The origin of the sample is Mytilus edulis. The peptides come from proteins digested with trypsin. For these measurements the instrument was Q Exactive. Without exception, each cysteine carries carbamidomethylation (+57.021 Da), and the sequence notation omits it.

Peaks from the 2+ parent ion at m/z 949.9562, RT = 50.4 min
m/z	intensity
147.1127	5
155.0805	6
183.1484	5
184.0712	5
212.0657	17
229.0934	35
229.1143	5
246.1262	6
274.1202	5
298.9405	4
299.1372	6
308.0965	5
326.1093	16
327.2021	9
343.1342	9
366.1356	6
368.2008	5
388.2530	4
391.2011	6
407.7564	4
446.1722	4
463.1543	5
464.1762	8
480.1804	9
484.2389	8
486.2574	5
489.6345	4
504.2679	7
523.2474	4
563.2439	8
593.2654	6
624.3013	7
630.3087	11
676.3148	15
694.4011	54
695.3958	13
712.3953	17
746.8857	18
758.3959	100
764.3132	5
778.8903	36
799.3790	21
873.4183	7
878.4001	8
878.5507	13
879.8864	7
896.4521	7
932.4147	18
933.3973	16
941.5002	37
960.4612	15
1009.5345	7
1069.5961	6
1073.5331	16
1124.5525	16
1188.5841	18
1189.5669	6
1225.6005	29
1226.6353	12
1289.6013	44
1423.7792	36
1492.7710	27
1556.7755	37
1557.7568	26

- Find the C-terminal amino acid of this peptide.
  Lysine, K.

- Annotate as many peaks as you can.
  y1 147.11
internal PG 155.08
b2-NH3 212.07
b2 229.09
b3-NH3 326.11
y3-CH4SO 327.20
b3 343.13
internal PNR 368.20
y3 391.20
b5-NH3 480.18
internal PGITD 484.24
b6-NH3 593.27
y6-CH4SO 694.40
y14-CH4SO++ 746.89
y6 758.40
y14++ 778.89
y7 873.42
y8-CH4SO 896.45
y8 960.46
y9 1073.53
y10 1188.58
y11 1289.60
y14-CH4SO 1492.77
y14 1556.78

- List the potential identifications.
  1) NNNPGITDLSDPNRPM[Oxidation]K, probability 0.99

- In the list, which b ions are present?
  b2 and b3.

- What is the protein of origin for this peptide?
  Mitochondria-eating protein (MEDL_28628, A0A8S3S2N4), residues 228 to 244 (other genes whose proteins hold it: 1).

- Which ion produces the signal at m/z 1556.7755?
  The identity of the m/z 1556.7755 peak is y14: the last 14 residues (PGITDLSDPNRPMK), charge 1+.

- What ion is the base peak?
  At m/z 758.3959: y6, corresponding to the last 6 residues (PNRPMK), charge 1+.